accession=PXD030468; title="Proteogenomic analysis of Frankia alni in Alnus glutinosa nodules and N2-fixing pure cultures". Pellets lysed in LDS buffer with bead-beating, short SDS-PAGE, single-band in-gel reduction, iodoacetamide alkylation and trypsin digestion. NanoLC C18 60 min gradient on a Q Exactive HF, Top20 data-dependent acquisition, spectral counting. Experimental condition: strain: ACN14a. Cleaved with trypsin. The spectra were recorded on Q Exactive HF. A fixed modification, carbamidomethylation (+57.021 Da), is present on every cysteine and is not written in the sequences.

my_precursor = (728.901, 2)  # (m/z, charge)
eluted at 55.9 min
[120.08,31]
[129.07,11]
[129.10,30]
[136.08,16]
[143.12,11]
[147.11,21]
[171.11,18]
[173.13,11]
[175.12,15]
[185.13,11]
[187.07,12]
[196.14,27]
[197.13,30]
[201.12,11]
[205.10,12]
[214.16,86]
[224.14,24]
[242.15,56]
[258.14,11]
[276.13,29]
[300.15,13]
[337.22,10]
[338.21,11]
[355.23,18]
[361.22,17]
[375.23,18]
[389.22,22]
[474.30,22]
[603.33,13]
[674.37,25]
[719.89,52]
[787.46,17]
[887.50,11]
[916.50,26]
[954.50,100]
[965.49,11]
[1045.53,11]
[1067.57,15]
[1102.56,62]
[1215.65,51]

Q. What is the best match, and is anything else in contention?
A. QIIGEELAEVVEK, 99%

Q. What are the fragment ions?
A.
m/z 147.11: y1
m/z 375.23: y3
m/z 603.33: y5
m/z 674.37: y6
m/z 787.46: y7
m/z 916.50: y8
m/z 1045.53: y9
m/z 1102.56: y10
m/z 1215.65: y11
m/z 242.15: b2
m/z 355.23: b3
m/z 129.10: y1-H2O
m/z 258.14: y2-H2O
m/z 224.14: b2-H2O
m/z 337.22: b3-H2O
m/z 338.21: b3-NH3
m/z 965.49: b9-H2O
m/z 214.16: a2
m/z 719.89: p-H2O++
m/z 143.12: int(IG-CO)
m/z 171.11: int(IG)
m/z 185.13: int(LA)
m/z 187.07: int(GE)
m/z 300.15: int(IGE)